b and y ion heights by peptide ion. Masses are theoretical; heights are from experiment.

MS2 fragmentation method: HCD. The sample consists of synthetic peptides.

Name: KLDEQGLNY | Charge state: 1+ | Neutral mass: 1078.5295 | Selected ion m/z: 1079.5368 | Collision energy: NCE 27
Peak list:
296.124 <6> = y2+
357.213 <9> = b3+
486.256 <12> = b4+
594.288 <19> = y5+
614.314 <29> = b5+
671.336 <13> = b6+
723.331 <11> = y6+
784.420 <100> = b7+
838.358 <7> = y7+
898.463 <63> = b8+
951.442 <9> = y8+

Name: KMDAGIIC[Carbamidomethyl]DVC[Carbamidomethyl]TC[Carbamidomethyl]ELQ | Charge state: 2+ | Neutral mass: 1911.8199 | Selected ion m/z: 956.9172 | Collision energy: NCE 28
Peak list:
147.076 <100> = y1+
260.160 <57> = y2+
375.170 <7> = b3+
389.203 <6> = y3+
446.207 <5> = b4+
549.234 <10> = y4+
616.312 <59> = b6+
650.281 <8> = y5+
682.804 <6> = b12++
729.396 <64> = b7+
810.312 <10> = y6+
889.427 <16> = b8+
1004.454 <16> = b9+
1103.522 <38> = b10+
1263.553 <18> = b11+
1364.601 <7> = b12+

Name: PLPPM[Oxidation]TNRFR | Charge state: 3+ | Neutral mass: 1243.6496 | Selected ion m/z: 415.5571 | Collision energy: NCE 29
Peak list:
175.119 <8> = y1+
211.144 <15> = b2+
322.187 <2> = y2+
347.193 <1> = y5++
420.711 <2> = y6++
469.237 <36> = y7++
517.764 <100> = y8++
574.306 <9> = y9++
693.379 <1> = y5+
937.467 <1> = y7+

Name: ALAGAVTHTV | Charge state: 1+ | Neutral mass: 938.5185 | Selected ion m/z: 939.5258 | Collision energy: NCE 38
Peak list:
185.128 <83> = b2+
313.187 <100> = b4+
356.193 <99> = y3+
384.224 <93> = b5+
457.241 <56> = y4+